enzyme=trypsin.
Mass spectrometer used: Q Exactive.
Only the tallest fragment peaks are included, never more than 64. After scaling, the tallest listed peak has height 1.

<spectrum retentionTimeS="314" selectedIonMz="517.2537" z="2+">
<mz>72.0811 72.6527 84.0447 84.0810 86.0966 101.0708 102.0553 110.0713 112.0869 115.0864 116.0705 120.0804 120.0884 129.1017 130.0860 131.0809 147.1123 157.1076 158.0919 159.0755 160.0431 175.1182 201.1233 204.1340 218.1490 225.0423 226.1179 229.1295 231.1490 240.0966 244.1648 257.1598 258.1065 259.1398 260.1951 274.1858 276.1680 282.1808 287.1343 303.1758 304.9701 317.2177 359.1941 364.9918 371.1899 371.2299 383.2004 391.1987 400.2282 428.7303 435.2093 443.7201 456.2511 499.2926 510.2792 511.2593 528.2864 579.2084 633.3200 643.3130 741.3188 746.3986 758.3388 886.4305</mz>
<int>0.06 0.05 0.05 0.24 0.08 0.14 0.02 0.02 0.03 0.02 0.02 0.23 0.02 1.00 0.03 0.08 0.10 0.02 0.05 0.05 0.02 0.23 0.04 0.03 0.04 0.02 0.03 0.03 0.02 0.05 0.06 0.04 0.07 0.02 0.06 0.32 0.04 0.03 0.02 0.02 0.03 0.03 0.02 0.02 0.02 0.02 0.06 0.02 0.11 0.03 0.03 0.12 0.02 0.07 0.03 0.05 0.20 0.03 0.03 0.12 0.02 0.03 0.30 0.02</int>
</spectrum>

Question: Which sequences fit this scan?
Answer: FKDDQPQR (confidence 0.99)

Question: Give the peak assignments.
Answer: 175.1182: y_1+, 303.1758: y_2+, 400.2282: y_3+, 528.2864: y_4+, 643.3130: y_5+, 758.3388: y_6+, 886.4305: y_7+, 443.7201: y_7++, 276.1680: b_2+, 391.1987: b_3+, 157.1076: y_1-H2O+, 158.0919: y_1-NH3+, 383.2004: y_3-NH3+, 510.2792: y_4-H2O+, 511.2593: y_4-NH3+, 741.3188: y_6-NH3+, 435.2093: y_7-NH3++, 259.1398: b_2-NH3+, 84.0447: immonium Q-NH3, 84.0810: immonium K-NH3, 101.0708: immonium Q, 112.0869: immonium R-NH3, 120.0804: immonium F